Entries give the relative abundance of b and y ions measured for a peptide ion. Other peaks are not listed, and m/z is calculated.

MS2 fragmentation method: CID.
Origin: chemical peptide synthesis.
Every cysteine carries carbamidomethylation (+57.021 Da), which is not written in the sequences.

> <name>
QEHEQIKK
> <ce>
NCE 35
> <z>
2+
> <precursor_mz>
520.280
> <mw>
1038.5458
(147.113, 8) y1
(258.108, 12) b2
(275.208, 23) y2
(323.200, 2) y5^2+
(383.180, 5) b6^2+
(388.292, 16) y3
(391.730, 100) y6^2+
(395.167, 10) b3
(447.227, 41) b7^2+
(456.251, 29) y7^2+
(516.350, 1) y4
(524.210, 2) b4
(645.393, 41) y5
(652.269, 10) b5
(765.353, 29) b6
(782.452, 56) y6
(893.448, 44) b7
(911.495, 19) y7

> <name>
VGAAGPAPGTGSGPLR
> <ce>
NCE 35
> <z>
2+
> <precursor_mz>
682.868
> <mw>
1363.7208
(228.134, 2) b3
(299.171, 3) b4
(356.193, 7) b5
(385.256, 1) y3
(421.230, 12) y9^2+
(442.277, 4) y4
(453.246, 3) b6
(456.749, 1) y10^2+
(505.275, 13) y11^2+
(524.283, 20) b7
(529.309, 2) y5
(533.786, 23) y12^2+
(569.304, 11) y13^2+
(586.331, 7) y6
(604.823, 8) y14^2+
(621.336, 1) b8
(633.333, 5) y15^2+
(687.378, 1) y7
(744.400, 4) y8
(779.405, 2) b10
(841.453, 100) y9
(912.490, 4) y10
(923.458, 1) b12
(1009.543, 54) y11
(1066.564, 28) y12
(1137.601, 2) y13
(1190.616, 2) b15

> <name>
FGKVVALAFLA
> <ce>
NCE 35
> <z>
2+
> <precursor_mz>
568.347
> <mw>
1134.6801
(203.139, 12) y2
(333.192, 9) b3
(350.207, 10) y3
(393.747, 5) b8^2+
(421.245, 21) y4
(432.261, 5) b4
(466.302, 1) y9^2+
(467.281, 56) b9^2+
(494.813, 4) y10^2+
(523.823, 100) b10^2+
(531.329, 24) b5
(534.329, 10) y5
(602.366, 15) b6
(605.366, 10) y6
(704.434, 3) y7
(715.450, 49) b7
(786.487, 36) b8
(803.503, 3) y8
(933.556, 85) b9
(988.619, 1) y10

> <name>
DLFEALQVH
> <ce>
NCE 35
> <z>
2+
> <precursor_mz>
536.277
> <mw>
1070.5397
(156.077, 7) y1
(229.118, 37) b2
(248.648, 26) y4^2+
(255.145, 19) y2
(284.166, 2) y5^2+
(348.687, 1) y6^2+
(376.187, 37) b3
(383.204, 61) y3
(422.222, 100) y7^2+
(478.764, 4) y8^2+
(496.288, 66) y4
(505.229, 43) b4
(567.325, 78) y5
(576.266, 41) b5
(689.350, 62) b6
(696.367, 81) y6
(817.409, 14) b7
(843.436, 97) y7
(916.477, 21) b8

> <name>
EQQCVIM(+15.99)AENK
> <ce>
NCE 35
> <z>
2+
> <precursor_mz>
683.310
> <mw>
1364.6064
(258.108, 4) b2
(261.156, 20) y2
(386.167, 3) b3
(390.198, 12) y3
(461.235, 53) y4
(490.731, 3) y8^2+
(546.198, 9) b4
(554.760, 36) y9^2+
(608.271, 100) y5
(618.789, 3) y10^2+
(645.266, 9) b5
(721.355, 91) y6
(758.350, 7) b6
(820.423, 28) y7
(905.386, 8) b7
(976.423, 4) b8
(980.454, 37) y8
(1105.465, 6) b9
(1108.513, 15) y9
(1219.508, 3) b10

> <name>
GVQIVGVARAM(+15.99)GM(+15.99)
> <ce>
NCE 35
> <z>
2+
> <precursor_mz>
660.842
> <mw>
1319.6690
(223.075, 7) y2
(285.156, 13) b3
(370.110, 11) y3
(384.181, 2) y7^2+
(398.240, 20) b4
(441.147, 21) y4
(476.290, 3) b10^2+
(497.308, 33) b5
(549.808, 2) b11^2+
(554.330, 12) b6
(578.319, 2) b12^2+
(582.797, 14) y11^2+
(597.248, 44) y5
(632.331, 3) y12^2+
(653.398, 9) b7
(668.285, 30) y6
(724.435, 34) b8
(767.354, 17) y7
(824.375, 100) y8
(880.536, 31) b9
(923.444, 26) y9
(951.573, 19) b10
(1036.528, 6) y10
(1098.609, 30) b11
(1155.630, 4) b12

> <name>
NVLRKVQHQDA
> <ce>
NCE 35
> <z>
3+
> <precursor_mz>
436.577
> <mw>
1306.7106
(205.082, 6) y2
(214.119, 11) b2
(333.140, 8) y3
(349.167, 3) y6^2+
(355.737, 5) b6^2+
(413.214, 24) y7^2+
(419.767, 6) b7^2+
(470.199, 3) y4
(483.304, 3) b4
(488.296, 50) b8^2+
(491.265, 5) y8^2+
(547.807, 100) y9^2+
(552.325, 21) b9^2+
(597.341, 9) y10^2+
(598.258, 8) y5
(609.839, 27) b10^2+
(611.399, 5) b5

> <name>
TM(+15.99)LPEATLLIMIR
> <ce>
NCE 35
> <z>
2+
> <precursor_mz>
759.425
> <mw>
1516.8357
(249.090, 11) b2
(288.203, 3) y2
(362.174, 22) b3
(419.243, 19) y3
(532.328, 12) y4
(578.842, 6) y10^2+
(588.270, 3) b5
(635.384, 18) y11^2+
(645.412, 10) y5
(659.307, 8) b6
(708.901, 3) y12^2+
(859.543, 8) y7
(873.439, 5) b8
(930.581, 6) y8
(986.523, 6) b9
(1059.623, 4) y9
(1099.607, 14) b10
(1156.676, 100) y10
(1230.647, 5) b11
(1269.760, 22) y11
(1343.731, 4) b12

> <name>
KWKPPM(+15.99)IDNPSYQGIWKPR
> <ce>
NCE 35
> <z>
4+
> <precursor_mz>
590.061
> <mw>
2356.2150
(175.119, 3) y1
(252.822, 1) y6^3+
(262.144, 1) b6^3+
(272.172, 20) y2
(293.677, 10) y4^2+
(299.839, 2) b7^3+
(315.182, 14) b2
(319.195, 2) b5^2+
(338.181, 2) b8^3+
(350.219, 5) y5^2+
(376.195, 1) b9^3+
(378.729, 16) y6^2+
(392.712, 3) b6^2+
(400.267, 18) y3
(411.224, 11) y10^3+
(437.557, 4) b11^3+
(442.759, 7) y7^2+
(443.277, 10) b3
(449.254, 4) b7^2+
(487.581, 3) y12^3+
(491.911, 4) b12^3+
(506.768, 10) b8^2+
(524.290, 14) y8^2+
(525.276, 2) y13^3+
(534.598, 5) b13^3+
(540.329, 4) b4
(553.605, 11) b14^3+
(563.789, 30) b9^2+
(567.806, 9) y9^2+
(574.287, 87) y14^3+
(586.346, 8) y4
(606.638, 4) y15^3+
(612.316, 4) b10^2+
(616.333, 49) y10^2+
(637.382, 4) b5
(638.989, 83) y16^3+
(653.326, 4) b16^3+
(655.832, 30) b11^2+
(673.354, 35) y11^2+
(681.688, 37) y17^3+
(696.024, 5) b17^3+
(699.430, 16) y5
(728.375, 15) b18^3+
(730.868, 13) y12^2+
(737.363, 27) b12^2+
(743.714, 100) y18^3+
(756.452, 56) y6
(784.417, 4) b6
(787.410, 16) y13^2+
(801.393, 8) b13^2+
(829.903, 40) b14^2+
(860.927, 3) y14^2+
(884.510, 19) y7
(886.445, 16) b15^2+
(897.502, 1) b7
(909.454, 6) y15^2+
(957.980, 81) y16^2+
(979.485, 5) b16^2+
(1012.528, 2) b8
(1047.573, 6) y8

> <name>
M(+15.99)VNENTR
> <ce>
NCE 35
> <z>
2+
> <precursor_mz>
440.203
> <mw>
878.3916
(175.119, 9) y1
(247.111, 24) b2
(276.167, 9) y2
(361.154, 18) b3
(366.685, 3) y6^2+
(390.210, 18) y3
(490.197, 6) b4
(519.252, 21) y4
(604.240, 3) b5
(633.295, 100) y5
(705.287, 6) b6
(732.363, 9) y6

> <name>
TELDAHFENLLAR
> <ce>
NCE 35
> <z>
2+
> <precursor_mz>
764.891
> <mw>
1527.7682
(231.098, 5) b2
(246.156, 6) y2
(334.156, 1) b6^2+
(344.182, 3) b3
(358.208, 1) y6^2+
(359.240, 6) y3
(459.209, 7) b4
(472.324, 7) y4
(500.272, 25) y8^2+
(529.233, 1) b9^2+
(530.246, 5) b5
(535.791, 36) y9^2+
(585.775, 3) b10^2+
(586.367, 25) y5
(593.304, 33) y10^2+
(649.846, 89) y11^2+
(667.305, 25) b6
(677.836, 2) b12^2+
(714.367, 6) y12^2+
(715.410, 50) y6
(814.373, 19) b7
(862.478, 100) y7
(943.416, 13) b8
(999.537, 76) y8
(1057.458, 4) b9
(1070.574, 32) y9
(1170.543, 8) b10
(1185.601, 18) y10
(1283.627, 7) b11
(1298.685, 5) y11
(1354.664, 7) b12

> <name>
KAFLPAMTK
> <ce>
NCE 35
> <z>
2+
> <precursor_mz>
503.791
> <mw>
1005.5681
(147.113, 2) y1
(200.139, 8) b2
(230.650, 3) b4^2+
(248.160, 8) y2
(279.176, 1) b5^2+
(314.694, 1) b6^2+
(330.691, 2) y6^2+
(347.208, 3) b3
(379.201, 5) y3
(380.215, 2) b7^2+
(404.225, 3) y7^2+
(430.739, 2) b8^2+
(439.744, 3) y8^2+
(450.238, 4) y4
(460.292, 24) b4
(547.291, 62) y5
(557.345, 2) b5
(628.382, 7) b6
(660.375, 24) y6
(759.422, 13) b7
(807.443, 73) y7
(860.470, 15) b8
(878.480, 100) y8